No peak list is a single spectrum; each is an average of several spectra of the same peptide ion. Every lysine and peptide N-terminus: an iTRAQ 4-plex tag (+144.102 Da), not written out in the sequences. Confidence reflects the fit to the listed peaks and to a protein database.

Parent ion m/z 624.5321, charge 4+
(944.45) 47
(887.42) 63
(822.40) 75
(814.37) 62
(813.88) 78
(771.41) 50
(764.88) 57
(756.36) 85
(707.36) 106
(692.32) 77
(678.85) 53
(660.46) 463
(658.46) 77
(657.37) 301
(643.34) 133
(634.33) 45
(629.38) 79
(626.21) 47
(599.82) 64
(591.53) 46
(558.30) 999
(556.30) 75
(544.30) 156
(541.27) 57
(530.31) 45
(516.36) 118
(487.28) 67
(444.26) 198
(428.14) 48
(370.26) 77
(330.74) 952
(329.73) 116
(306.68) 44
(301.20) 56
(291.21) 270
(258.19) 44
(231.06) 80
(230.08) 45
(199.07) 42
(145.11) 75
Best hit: LGENVNDGAS[+79.9663]ENS[+79.9663]EDPKK (99%)
Molecular formula: C88[13C]9H161N26[15N]3O43P2
Theoretical neutral mass: 2494.0991 Da
Explained intensity: 73%
Bond coverage: 7 of 17
Peak annotations: 291.21 -> y1+ | 660.46 -> y3+ | 330.74 -> y3++ | 258.19 -> b1+ | 444.26 -> b3+ | 558.30 -> b4+ | 657.37 -> b5+ | 771.41 -> b6+ | 487.28 -> y6-H3PO4++ | 544.30 -> y7-H3PO4++ | 692.32 -> y9-H3PO4++ | 756.36 -> y11-H3PO4++ | 541.27 -> b4-NH3+ | 530.31 -> a4+ | 629.38 -> a5+ | 230.08 -> internal ND | 370.26 -> internal PK | 145.11 -> whole tag

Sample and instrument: Sample: Plasmodium falciparum. Frag. method: HCD.